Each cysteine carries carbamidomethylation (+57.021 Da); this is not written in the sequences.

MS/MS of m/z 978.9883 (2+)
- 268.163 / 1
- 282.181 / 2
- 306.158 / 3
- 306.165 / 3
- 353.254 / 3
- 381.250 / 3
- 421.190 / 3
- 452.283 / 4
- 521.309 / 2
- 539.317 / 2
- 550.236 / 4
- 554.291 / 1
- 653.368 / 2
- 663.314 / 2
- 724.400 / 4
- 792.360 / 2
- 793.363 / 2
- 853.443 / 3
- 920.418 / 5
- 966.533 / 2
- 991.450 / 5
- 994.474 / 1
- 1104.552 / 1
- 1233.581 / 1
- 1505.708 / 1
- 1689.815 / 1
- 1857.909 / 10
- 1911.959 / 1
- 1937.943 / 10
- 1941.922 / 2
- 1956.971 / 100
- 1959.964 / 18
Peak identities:
mz,ion
306.158,y2 +MR
421.190,y3 +D
550.236,y4 +E
663.314,y5 +L
792.360,y6 +E
920.418,y7 +Q
991.450,y8 +A
1104.552,y9 +L
1233.581,y10 +E
1505.708,y13 +SNA
1689.815,y15 +IA
1857.909,y17 +PA
268.163,b3 +VPA
381.250,b4 +I
452.283,b5 +A
539.317,b6 +S
653.368,b7 +N
724.400,b8 +A
853.443,b9 +E
966.533,b10 +L
521.309,b6-18
353.254,a4
1956.971,precursor
282.181,internal PAI
554.291,internal PAIASN
793.363,y6 isotope
Ranked matches:
1) VPAIASNAELAQELEDMR - very strong
Molecular formula: C82H137N23O30S; Precursor error: -0.1 ppm; Backbone bonds with an ion: 15 of 17; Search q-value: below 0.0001; From protein: histidine kinase (CCNA_01846, A0A0H3C988); Protein's organism: Caulobacter vibrioides

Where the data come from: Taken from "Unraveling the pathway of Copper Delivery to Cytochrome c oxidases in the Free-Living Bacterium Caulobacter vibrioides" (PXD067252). Sample source (organism): Caulobacter vibrioides NA1000. Sample details: strain: NA1000; material: whole cells. The protease used was trypsin. Data acquired on timsTOF Pro.